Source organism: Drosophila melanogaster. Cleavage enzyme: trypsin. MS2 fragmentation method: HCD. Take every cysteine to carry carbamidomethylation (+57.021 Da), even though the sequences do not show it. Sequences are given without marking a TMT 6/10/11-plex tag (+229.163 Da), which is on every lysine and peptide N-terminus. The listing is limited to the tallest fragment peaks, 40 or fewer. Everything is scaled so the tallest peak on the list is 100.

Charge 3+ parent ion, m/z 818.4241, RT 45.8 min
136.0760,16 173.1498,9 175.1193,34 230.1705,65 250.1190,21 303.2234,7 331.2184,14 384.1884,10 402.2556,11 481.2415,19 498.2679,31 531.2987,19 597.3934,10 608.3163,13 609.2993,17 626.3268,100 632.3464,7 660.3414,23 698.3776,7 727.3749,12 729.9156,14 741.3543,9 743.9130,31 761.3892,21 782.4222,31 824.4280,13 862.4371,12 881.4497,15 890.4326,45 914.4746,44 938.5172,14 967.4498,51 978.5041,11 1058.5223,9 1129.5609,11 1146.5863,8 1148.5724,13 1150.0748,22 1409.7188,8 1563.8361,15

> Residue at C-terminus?
Arginine, i.e. R.

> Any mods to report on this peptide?
No modification to report.

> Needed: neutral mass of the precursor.
It is 2452.250 Da, since (m/z − 1.00728) × 3 gives that value.

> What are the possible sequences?
TAEETEPAAKPEDQPPER
Match confidence: 0.99

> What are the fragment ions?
[(175.1193, "y(1) +R"), (498.2679, "y(4) +PPE"), (626.3268, "y(5) +Q"), (741.3543, "y(6) +D"), (967.4498, "y(8) +PE"), (698.3776, "y(10)²⁺ +AK"), (1563.8361, "y(12) +PA"), (782.4222, "y(12)²⁺"), (331.2184, "b(1) +T"), (402.2556, "b(2) +A"), (531.2987, "b(3) +E"), (660.3414, "b(4) +E"), (761.3892, "b(5) +T"), (890.4326, "b(6) +E"), (1058.5223, "b(8) +PA"), (1129.5609, "b(9) +A"), (743.9130, "b(10)²⁺ +K"), (914.4746, "b(13)²⁺ +PED"), (978.5041, "b(14)²⁺ +Q"), (384.1884, "y(3)-NH3"), (481.2415, "y(4)-NH3"), (608.3163, "y(5)-H2O"), (609.2993, "y(5)-NH3"), (303.2234, "a(1)"), (632.3464, "a(4)"), (862.4371, "a(6)"), (597.3934, "int PAAK"), (230.1705, "whole tag")]

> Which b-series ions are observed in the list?
b1, b2, b3, b4, b5, b6, b8, b9, b10, b13 and b14.

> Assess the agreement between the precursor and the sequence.
m/z (calc) = 818.4235; error = +0.7 ppm.

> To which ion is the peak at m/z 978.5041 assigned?
Ion: b(14)²⁺. m/z: 978.5041. Corresponds to the first 14 residues (TAEETEPAAKPEDQ), charge 2+.

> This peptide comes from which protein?
Uncharacterized protein, isoform C (Dmel\CG30122, E1JGL8), residues 231 to 248 (other genes whose proteins hold it: 3).